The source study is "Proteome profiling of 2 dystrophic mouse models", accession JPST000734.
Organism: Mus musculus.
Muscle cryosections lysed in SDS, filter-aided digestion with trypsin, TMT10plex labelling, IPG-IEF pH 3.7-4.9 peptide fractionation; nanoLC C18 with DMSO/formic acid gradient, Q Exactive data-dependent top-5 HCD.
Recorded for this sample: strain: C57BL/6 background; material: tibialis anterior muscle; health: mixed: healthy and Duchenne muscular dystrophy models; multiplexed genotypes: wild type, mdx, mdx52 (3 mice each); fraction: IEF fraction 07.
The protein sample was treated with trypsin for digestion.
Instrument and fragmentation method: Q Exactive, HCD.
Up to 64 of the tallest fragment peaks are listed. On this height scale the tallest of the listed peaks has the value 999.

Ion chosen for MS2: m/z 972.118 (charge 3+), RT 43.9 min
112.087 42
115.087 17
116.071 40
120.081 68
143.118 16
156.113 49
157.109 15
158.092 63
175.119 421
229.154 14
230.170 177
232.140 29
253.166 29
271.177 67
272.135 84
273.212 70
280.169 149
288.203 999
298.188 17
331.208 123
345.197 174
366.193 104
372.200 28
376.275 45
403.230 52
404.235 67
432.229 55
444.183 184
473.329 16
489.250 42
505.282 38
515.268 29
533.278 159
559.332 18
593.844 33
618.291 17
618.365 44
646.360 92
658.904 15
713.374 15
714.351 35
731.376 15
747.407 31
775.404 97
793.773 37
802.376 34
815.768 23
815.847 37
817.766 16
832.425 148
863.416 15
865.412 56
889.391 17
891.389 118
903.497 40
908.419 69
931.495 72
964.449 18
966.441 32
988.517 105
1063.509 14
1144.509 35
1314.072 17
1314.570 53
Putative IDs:
  (tmt)-DSTIEGVGISGEFC(cam)ENSGDGDRDIR	high, 99%
Mods: a TMT 6/10/11-plex tag on the N-terminus and carbamidomethylation on C14
Theoretical neutral mass: 2913.3249 Da
Matched intensity: 76%
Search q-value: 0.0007
Source protein: Complement component C8 alpha chain (C8a, Q8K182)
Stretches of unproven order: I9-D19, G20-D21
Fragment annotation: 112.087 imm(R-NH3); 120.081 imm(F); 157.109 y(1)-H2O; 158.092 y(1)-NH3; 175.119 y(1); 230.170 cleaved tag; 271.177 y(2)-NH3; 272.135 internal-DR; 280.169 y(4)++; 288.203 y(2); 345.197 b(1); 366.193 y(6)++; 403.230 y(3); 404.235 a(2); 432.229 b(2); 444.183 internal-DGDR; 505.282 a(3); 515.268 b(3)-H2O; 533.278 b(3); 559.332 y(4); 618.365 a(4); 646.360 b(4); 713.374 y(6)-H2O; 714.351 y(6)-NH3; 731.376 y(6); 747.407 a(5); 775.404 b(5); 832.425 b(6); 903.497 a(7); 931.495 b(7); 966.441 p-NH3+++; 988.517 b(8); 1314.072 b(23)++